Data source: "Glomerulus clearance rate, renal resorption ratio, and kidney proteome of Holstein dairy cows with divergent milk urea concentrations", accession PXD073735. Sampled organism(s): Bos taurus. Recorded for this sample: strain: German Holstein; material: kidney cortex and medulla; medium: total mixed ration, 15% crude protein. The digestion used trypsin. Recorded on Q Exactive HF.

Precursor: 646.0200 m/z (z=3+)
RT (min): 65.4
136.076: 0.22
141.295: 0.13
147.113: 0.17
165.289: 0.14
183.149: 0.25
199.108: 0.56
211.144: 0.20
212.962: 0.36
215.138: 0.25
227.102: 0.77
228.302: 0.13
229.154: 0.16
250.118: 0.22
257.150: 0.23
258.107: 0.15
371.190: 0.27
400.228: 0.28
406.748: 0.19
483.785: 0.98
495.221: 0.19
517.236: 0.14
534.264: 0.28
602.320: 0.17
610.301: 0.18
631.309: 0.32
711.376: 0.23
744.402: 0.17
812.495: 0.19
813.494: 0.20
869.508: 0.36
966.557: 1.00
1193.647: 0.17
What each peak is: 147.11 y1 +K; 812.50 y7; 406.75 y7++; 869.51 y8 +G; 966.56 y9 +P; 483.79 y9++; 257.15 b2 +LE[Methyl]; 371.19 b3 +N; 534.26 b4 +Y; 631.31 b5 +P; 744.40 b6 +I; 517.24 b4-NH3; 229.15 a2; 183.15 internal PI-CO; 199.11 internal PE-CO; 211.14 internal PI; 227.10 internal PE; 258.11 internal E[Methyl]N; 495.22 internal PGPNE; 136.08 Imm-Y
Plausible peptides:
1) LE[Methyl]NYPIPEPGPNEVLLK - very likely, 90%
PTMs: methylation on E2; Elemental formula: C90H142N20O27; Mass error: +1.5 ppm; Explained intensity: 73%; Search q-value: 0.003; Protein's organism: Bos taurus; Precursor neutral mass: 1935.038 Da